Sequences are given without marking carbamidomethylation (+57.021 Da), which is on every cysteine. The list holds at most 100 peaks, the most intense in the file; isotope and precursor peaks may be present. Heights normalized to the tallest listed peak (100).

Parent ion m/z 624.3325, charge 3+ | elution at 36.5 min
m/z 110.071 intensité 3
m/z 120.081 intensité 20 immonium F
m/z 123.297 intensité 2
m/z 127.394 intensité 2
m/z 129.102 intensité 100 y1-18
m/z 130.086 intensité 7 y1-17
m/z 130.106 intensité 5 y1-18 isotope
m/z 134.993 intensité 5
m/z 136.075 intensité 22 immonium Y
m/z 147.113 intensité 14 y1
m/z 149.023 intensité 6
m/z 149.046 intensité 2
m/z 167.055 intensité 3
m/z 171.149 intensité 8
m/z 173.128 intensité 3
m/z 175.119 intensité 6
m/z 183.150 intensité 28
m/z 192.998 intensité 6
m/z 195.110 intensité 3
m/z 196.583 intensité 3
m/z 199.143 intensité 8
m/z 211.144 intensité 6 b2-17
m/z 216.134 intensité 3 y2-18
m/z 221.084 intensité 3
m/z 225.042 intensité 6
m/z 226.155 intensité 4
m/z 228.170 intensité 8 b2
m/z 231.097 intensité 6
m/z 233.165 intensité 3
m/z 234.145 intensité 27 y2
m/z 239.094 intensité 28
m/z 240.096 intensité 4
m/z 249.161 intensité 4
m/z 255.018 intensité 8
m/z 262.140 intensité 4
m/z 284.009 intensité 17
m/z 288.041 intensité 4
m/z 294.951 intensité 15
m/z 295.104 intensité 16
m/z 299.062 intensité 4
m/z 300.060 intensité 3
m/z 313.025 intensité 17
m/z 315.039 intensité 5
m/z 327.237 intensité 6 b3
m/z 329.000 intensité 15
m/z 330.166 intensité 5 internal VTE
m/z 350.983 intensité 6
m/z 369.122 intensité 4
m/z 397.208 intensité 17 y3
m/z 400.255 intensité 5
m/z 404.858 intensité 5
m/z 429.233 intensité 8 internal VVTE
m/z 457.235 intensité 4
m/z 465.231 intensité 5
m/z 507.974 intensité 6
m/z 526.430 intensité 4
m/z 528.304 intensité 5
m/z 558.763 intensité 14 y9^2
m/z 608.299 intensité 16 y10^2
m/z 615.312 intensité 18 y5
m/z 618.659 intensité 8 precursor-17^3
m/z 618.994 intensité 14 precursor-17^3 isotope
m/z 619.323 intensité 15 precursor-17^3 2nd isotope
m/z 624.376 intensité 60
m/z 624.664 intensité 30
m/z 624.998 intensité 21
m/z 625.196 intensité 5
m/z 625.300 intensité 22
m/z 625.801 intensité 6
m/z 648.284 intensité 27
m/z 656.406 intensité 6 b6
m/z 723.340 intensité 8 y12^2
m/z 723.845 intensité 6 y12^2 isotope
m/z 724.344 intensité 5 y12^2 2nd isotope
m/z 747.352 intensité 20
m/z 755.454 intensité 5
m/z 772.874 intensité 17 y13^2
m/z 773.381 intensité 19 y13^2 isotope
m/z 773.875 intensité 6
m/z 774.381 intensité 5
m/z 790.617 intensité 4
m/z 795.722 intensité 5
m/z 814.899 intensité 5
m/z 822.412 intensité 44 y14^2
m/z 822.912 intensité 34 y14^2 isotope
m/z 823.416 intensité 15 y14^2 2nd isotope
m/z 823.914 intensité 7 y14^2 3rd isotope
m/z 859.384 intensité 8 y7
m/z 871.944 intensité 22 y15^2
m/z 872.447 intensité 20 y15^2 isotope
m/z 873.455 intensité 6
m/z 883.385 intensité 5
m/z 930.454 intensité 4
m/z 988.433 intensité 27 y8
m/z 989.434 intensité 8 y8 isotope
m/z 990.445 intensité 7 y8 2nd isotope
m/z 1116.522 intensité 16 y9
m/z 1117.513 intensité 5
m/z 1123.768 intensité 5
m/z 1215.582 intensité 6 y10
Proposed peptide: KVVVTEVKEEDAFYSK (99%)
Modified residues: none
Elemental formula: C85H135N19O28
Calculated mass: 1869.9724 Da
Explained intensity: 53%
Protein: Nuclear pore complex protein Nup50 (NUP50, Q9UKX7)
Position in protein: 346-361
Organism: Homo sapiens
Measured neutral mass: 1869.976 Da

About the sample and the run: The sample analysed here came from Homo sapiens. MS2 fragmentation method: HCD.